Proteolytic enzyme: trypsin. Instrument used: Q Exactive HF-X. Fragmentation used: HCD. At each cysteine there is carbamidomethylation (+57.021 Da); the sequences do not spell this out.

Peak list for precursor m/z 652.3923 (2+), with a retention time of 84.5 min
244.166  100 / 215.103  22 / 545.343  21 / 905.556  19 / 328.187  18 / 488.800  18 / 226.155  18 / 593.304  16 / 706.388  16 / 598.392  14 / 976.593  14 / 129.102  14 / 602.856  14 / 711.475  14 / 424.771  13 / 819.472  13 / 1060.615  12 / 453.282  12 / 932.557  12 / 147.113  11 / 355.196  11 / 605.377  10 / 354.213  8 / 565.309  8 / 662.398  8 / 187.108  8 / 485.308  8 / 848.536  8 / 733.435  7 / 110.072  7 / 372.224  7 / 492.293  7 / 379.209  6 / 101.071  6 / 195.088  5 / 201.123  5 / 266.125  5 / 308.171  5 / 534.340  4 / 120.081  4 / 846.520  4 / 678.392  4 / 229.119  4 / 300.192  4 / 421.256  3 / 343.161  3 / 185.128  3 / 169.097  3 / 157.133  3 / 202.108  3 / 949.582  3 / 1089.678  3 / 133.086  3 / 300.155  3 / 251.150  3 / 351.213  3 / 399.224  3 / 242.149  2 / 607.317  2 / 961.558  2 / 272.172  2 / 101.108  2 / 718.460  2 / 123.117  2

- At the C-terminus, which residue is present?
  K, that is, lysine.

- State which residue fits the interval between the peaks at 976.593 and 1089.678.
  The step is 113.085; leucine or isoleucine (L/I) has residue mass 113.084 and matches it.

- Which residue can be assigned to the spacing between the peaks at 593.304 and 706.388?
  Taking the difference yields 113.084, in agreement with leucine or isoleucine (L/I), residue mass 113.084.

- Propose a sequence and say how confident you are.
  VDIAGHILLQPK
Match confidence: 99%

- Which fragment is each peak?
  101.071 → Q immonium
101.108 → K immonium
110.072 → H immonium
129.102 → y1-H2O
147.113 → y1
157.133 → int(IA-CO)
185.128 → int(IA)
187.108 → a2
195.088 → int(GH)
201.123 → int(DI-CO)
215.103 → b2
226.155 → y2-H2O
229.119 → int(DI)
242.149 → int(LQ)
244.166 → y2
251.150 → int(HI)
266.125 → int(AGH)
300.155 → int(DIA)
300.192 → a3
308.171 → int(GHI)
328.187 → b3
354.213 → y3-H2O
355.196 → y3-NH3
372.224 → y3
379.209 → int(IAGH)
399.224 → b4
421.256 → int(GHIL)
424.771 → y7^2
453.282 → y8^2
485.308 → y4
488.800 → y9^2
545.343 → y10^2
565.309 → a6
593.304 → b6
598.392 → y5
602.856 → y11^2
678.392 → a7
706.388 → b7
711.475 → y6
819.472 → b8
848.536 → y7
905.556 → y8
932.557 → b9
976.593 → y9
1060.615 → b10
1089.678 → y10

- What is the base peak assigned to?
  m/z 244.166 is y2: the last 2 residues (PK), charge 1+.

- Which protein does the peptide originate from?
  Photosystem II extrinsic protein V (psbV, D1J771), residues 137 to 148.